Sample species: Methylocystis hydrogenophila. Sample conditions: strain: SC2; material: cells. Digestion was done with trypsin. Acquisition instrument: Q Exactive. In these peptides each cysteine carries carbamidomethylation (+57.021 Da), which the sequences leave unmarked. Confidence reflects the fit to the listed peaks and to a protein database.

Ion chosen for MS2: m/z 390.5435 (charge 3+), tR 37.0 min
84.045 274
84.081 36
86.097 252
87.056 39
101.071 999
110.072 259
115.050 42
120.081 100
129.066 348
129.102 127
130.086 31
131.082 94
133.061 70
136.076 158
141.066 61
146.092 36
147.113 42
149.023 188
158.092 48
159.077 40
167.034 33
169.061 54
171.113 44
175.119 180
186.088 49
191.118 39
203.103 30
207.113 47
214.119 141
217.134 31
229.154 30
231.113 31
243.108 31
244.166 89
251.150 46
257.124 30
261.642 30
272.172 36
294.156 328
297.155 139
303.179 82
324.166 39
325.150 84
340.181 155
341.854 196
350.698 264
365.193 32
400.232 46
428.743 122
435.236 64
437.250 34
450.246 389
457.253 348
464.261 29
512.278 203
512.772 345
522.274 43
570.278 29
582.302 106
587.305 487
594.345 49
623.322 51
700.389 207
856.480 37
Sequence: GAQGGVLHFQR
Probability: 99%
Other candidates: n/a
Mods: none; Theoretical neutral mass: 1168.6101 Da; Precursor error: -1.3 ppm; Cleavages seen: 9 of 10; Neutral mass: 1168.609 Da
Marked peaks:
84.045: immonium Q-17
86.097: immonium L/I
87.056: int. GG-28
101.071: a2
110.072: immonium H
115.050: int. GG
120.081: immonium F
129.066: b2
158.092: y1-17
175.119: y1
186.088: int. QG
214.119: int. GGV
243.108: int. QGG
251.150: int. LH
257.124: b3
294.156: y4^2+
303.179: y2
350.698: y5^2+
400.232: y6^2+
428.743: y7^2+
450.246: y3
457.253: y8^2+
512.772: y9-17^2+
570.278: y4-17
587.305: y4
700.389: y5
856.480: y7